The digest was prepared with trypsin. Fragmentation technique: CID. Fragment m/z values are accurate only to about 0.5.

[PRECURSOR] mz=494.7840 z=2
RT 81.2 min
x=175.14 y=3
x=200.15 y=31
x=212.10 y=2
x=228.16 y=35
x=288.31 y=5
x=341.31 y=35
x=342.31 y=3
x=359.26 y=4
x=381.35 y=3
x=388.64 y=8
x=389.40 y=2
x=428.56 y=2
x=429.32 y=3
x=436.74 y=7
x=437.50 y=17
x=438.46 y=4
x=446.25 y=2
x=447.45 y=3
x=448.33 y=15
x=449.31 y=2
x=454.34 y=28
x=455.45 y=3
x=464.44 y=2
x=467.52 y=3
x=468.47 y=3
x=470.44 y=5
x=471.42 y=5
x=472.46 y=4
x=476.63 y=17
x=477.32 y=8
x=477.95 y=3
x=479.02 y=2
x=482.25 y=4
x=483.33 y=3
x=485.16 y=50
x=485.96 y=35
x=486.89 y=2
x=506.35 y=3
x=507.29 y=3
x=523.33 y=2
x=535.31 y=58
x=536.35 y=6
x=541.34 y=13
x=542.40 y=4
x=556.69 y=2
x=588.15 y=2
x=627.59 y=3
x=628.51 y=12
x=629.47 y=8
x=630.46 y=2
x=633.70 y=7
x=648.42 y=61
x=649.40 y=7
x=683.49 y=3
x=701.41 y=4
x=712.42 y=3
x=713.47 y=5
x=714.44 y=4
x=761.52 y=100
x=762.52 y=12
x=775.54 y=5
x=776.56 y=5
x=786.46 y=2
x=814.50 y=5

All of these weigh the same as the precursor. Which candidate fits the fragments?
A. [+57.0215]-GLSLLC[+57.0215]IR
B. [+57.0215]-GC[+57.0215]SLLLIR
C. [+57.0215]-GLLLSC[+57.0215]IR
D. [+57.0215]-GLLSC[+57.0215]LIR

(C)

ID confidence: strong
Annotated peaks: 175.14: y1 | 288.31: y2 | 448.33: y3 | 535.31: y4 | 648.42: y5 | 761.52: y6 | 228.16: b2 | 341.31: b3 | 454.34: b4 | 541.34: b5 | 701.41: b6 | 814.50: b7 | 523.33: b5-H2O | 683.49: b6-H2O | 200.15: a2 | 786.46: a7 | 449.31: y3 isotope | 455.45: b4 isotope | 536.35: y4 isotope | 542.40: b5 isotope | 649.40: y5 isotope | 762.52: y6 isotope